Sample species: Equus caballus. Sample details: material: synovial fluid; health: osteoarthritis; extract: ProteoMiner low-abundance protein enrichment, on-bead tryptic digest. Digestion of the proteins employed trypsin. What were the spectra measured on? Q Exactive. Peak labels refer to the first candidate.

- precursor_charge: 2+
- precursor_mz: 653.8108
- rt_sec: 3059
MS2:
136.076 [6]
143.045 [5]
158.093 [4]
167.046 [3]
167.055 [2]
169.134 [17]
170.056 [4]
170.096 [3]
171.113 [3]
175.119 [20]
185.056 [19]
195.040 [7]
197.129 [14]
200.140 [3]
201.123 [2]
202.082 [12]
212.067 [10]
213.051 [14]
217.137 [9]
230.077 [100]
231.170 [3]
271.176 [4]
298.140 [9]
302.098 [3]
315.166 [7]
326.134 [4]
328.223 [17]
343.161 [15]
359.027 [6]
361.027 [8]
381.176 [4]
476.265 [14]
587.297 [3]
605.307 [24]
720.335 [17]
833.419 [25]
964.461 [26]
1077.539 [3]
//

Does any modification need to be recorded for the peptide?
No, there is none to report.

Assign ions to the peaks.
175.119 y1 | 476.265 y4 | 605.307 y5 | 720.335 y6 | 833.419 y7 | 964.461 y8 | 1077.539 y9 | 230.077 b2 | 343.161 b3 | 158.093 y1-17 | 271.176 y2-17 | 212.067 b2-18 | 213.051 b2-17 | 326.134 b3-17 | 202.082 a2 | 315.166 a3 | 302.098 internal DEG

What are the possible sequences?
1) DNIMLDEGMLR	99%

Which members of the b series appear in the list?
b2 and b3.

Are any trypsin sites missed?
No site was missed.

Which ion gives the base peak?
Ion: b2. m/z: 230.077. Corresponds to the first 2 residues (DN), charge 1+.

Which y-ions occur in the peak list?
y1, y4, y5, y6, y7, y8 and y9.